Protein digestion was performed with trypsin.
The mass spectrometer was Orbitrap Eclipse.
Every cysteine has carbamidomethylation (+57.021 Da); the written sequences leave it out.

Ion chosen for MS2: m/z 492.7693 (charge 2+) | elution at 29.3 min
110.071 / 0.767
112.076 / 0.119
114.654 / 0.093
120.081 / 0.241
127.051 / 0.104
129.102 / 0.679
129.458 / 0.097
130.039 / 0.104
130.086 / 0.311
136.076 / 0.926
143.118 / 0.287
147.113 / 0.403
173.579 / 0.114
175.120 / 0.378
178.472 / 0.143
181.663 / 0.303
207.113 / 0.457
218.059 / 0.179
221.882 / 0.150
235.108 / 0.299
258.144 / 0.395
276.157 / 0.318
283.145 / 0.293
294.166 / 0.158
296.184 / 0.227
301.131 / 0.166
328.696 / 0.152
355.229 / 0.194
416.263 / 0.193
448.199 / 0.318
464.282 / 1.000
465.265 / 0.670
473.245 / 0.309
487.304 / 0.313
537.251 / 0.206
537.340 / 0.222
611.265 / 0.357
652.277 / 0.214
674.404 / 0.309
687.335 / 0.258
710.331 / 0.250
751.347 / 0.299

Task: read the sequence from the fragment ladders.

Precursor: m/z 492.7693; charge: 2+; neutral mass: 983.524 Da.

y series, C-terminal residue first, counted from water plus a proton (19.018):
y1 147.113: +128.095 = K
y 537.340: +390.227 = residues left unassigned
y 674.404: +137.064 = H
MH+ exceeds the last y ion by 310.13, corresponding to a gap consistent with F + Y

b ladder (N-terminus first), start = proton (1.007):
b 448.199: +447.192 = residues left unassigned
b 611.265: +163.066 = Y
b 710.331: +99.066 = V
MH+ less water exceeds the last b ion by 256.19, corresponding to possibly K + K

From b 710.331, y 147.113 and the neutral mass: 128.09 = K

So far the sequence reads <gap 310.13>HYVKK, with masses in place of the unread parts.

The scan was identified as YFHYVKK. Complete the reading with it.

- YF: calculated 310.132, observed 310.13
The peptide's calculated mass is 983.523 Da.

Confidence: confident, 99%
Peak assignments: 147.113 (y1) | 537.340 (y4) | 674.404 (y5) | 448.199 (b3) | 611.265 (b4) | 710.331 (b5) | 129.102 (y1-18) | 130.086 (y1-17) | 283.145 (a2) | 110.071 (Imm-H) | 120.081 (Imm-F) | 136.076 (Imm-Y)